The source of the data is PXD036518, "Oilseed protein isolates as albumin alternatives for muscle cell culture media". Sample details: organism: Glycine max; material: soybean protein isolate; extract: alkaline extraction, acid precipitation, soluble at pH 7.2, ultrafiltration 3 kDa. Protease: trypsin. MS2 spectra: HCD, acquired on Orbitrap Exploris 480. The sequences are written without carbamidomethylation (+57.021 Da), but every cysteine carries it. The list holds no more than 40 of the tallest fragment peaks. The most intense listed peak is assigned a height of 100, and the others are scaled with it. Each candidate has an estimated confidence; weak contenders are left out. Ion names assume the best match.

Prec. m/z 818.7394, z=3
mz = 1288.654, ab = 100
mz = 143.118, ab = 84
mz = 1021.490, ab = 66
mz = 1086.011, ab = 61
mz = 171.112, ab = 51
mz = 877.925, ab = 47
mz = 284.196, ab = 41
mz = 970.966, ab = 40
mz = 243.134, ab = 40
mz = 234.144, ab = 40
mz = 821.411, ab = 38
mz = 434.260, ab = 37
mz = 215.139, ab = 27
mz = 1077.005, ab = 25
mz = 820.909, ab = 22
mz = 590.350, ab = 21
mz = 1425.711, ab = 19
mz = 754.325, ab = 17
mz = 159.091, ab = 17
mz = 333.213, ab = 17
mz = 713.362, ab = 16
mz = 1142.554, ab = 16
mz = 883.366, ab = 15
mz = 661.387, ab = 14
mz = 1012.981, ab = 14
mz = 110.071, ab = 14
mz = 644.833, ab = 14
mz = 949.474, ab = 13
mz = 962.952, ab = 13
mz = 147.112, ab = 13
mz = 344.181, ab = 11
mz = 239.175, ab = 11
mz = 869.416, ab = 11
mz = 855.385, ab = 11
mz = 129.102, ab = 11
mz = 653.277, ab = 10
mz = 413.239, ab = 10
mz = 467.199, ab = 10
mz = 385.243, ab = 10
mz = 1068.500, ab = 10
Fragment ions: 147.112 -> y(1)+, 234.144 -> y(2)+, 333.213 -> y(3)+, 434.260 -> y(4)+, 590.350 -> y(6)+, 661.387 -> y(7)+, 821.411 -> y(8)+, 949.474 -> y(9)+, 1288.654 -> y(12)+, 644.833 -> y(12)++, 1425.711 -> y(13)+, 713.362 -> y(13)++, 820.909 -> y(15)++, 877.925 -> y(16)++, 970.966 -> y(17)++, 1021.490 -> y(18)++, 1086.011 -> y(19)++, 1142.554 -> y(20)++, 171.112 -> b(2)+, 284.196 -> b(3)+, 413.239 -> b(4)+, 129.102 -> y(1)-H2O+, 869.416 -> y(16)-NH3++, 1012.981 -> y(18)-NH3++, 1077.005 -> y(19)-H2O++, 143.118 -> a(2)+, 385.243 -> a(4)+, 215.139 -> internal IE-CO, 243.134 -> internal IE, 344.181 -> internal IET, 467.199 -> internal NSQH, 110.071 -> immonium H, 159.091 -> immonium W
Proposed sequence: GLIETWNSQHPELQCAGVTVSK
How sure: 99%
Mods: only the fixed ones; Calculated monoisotopic mass: 2453.2009 Da; Precursor mass error: -1.8 ppm; Specificity: one end was not made by the enzyme; Residues whose order the peaks leave open: G1-L2, S8-Q9, P11-L13, G17-V18